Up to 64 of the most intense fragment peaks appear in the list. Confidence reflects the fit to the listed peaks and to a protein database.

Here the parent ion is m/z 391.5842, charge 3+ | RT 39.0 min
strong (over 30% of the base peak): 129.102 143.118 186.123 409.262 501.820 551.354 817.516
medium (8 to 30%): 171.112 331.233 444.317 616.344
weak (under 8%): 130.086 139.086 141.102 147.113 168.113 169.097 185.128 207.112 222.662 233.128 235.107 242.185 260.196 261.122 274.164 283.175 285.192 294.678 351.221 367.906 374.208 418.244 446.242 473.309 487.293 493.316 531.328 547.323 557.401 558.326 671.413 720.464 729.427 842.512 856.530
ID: AVGKPYLLALK, 99%
PTMs: none
Calculated mass: 1171.7329 Da
Precursor mass error: -1.8 ppm
Intensity explained: 94%
Cleavages seen: 10 of 10
Measured neutral mass: 1171.731 Da
Order taken from the database: none
Marked peaks: 129.10 -> y1-H2O; 130.09 -> y1-NH3; 143.12 -> a2; 147.11 -> y1; 171.11 -> b2; 185.13 -> LA internal; 186.12 -> GK internal; 222.66 -> y4^2; 233.13 -> PY-CO internal; 242.19 -> y2-H2O; 260.20 -> y2; 261.12 -> PY internal; 283.18 -> GKP internal; 285.19 -> VGK internal; 331.23 -> y3; 367.91 -> y10^3; 374.21 -> PYL internal; 409.26 -> y7^2; 444.32 -> y4; 446.24 -> GKPY internal; 473.31 -> y8^2; 487.29 -> PYLL internal; 501.82 -> y9^2; 551.35 -> y10^2; 557.40 -> y5; 558.33 -> PYLLA internal; 616.34 -> b6; 671.41 -> PYLLAL internal; 720.46 -> y6; 729.43 -> b7; 817.52 -> y7; 842.51 -> b8

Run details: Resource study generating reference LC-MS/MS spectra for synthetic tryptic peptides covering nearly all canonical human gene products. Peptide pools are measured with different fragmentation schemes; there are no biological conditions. Sample details: run type: standard. These are HCD spectra. No biological sample was used; the peptides were synthesised.